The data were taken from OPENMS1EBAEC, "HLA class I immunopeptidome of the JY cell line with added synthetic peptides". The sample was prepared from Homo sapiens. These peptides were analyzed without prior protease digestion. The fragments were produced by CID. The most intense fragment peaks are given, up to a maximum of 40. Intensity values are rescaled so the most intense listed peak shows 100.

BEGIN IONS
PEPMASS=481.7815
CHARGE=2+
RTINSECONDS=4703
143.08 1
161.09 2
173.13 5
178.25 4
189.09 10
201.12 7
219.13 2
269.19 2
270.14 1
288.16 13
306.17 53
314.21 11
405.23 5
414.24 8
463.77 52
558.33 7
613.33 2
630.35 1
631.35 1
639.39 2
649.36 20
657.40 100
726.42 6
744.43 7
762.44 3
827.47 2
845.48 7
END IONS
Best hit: TVLPFVSTV, probability 99%
Mods: none | Formula: C46H75N9O13 | Theoretical neutral mass: 961.5484 Da | Matched intensity: 79% | Bond coverage: 6 of 8 | Species: Homo sapiens | Observed mass: 961.548 Da | Order not fixed by the main ion series: T1-V2, P4-F5
Assignments: 161.09 is ST-CO internal, 173.13 is a2, 189.09 is ST internal, 201.12 is b2, 219.13 is y2, 288.16 is y3-H2O, 306.17 is y3, 314.21 is b3, 405.23 is y4, 558.33 is b5, 631.35 is y6-H2O, 639.39 is b6-H2O, 649.36 is y6, 657.40 is b6, 726.42 is b7-H2O, 744.43 is b7, 762.44 is y7, 827.47 is b8-H2O, 845.48 is b8